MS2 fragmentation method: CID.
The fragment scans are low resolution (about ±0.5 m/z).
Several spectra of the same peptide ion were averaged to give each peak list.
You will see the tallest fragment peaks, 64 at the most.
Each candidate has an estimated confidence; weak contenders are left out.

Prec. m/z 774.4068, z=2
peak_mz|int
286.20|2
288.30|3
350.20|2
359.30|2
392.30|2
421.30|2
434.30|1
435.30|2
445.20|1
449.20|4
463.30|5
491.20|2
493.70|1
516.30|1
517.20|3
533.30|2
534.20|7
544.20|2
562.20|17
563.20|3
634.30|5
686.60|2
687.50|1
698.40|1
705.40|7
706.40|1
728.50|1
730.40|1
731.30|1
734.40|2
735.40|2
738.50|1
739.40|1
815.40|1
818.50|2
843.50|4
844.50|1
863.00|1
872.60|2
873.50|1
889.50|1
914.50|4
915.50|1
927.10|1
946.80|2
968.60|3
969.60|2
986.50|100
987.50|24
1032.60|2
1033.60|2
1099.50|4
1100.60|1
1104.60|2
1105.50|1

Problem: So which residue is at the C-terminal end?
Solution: Arginine, R.

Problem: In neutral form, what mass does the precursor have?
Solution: 1546.799 Da [(m/z − 1.00728) × 2].

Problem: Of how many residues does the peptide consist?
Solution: Number of residues: 15.

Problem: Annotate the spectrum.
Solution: 449.20 -> b4, 534.20 -> a5, 562.20 -> b5, 563.20 -> b5 13C, 634.30 -> y6, 705.40 -> y7, 706.40 -> y7 13C, 843.50 -> b8, 844.50 -> b8 13C, 914.50 -> b9, 915.50 -> b9 13C, 968.60 -> y10-H2O, 969.60 -> y10-H2O 13C, 986.50 -> y10, 987.50 -> y10 13C, 1099.50 -> y11, 1100.60 -> y11 13C

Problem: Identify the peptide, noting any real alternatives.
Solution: VADYIPALATVDGSR
Probability correct: 99%
Lower-ranked matches: n/a

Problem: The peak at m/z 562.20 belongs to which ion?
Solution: m/z 562.20 is identified as b5, representing the first 5 residues (VADYI), charge 1+.

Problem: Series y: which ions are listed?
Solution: y6, y7, y10 and y11.

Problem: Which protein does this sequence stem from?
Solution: Glutaminase 2 (glsA2, P0A6W0), residues 26 to 40.

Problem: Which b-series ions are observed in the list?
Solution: b4, b5, b8 and b9.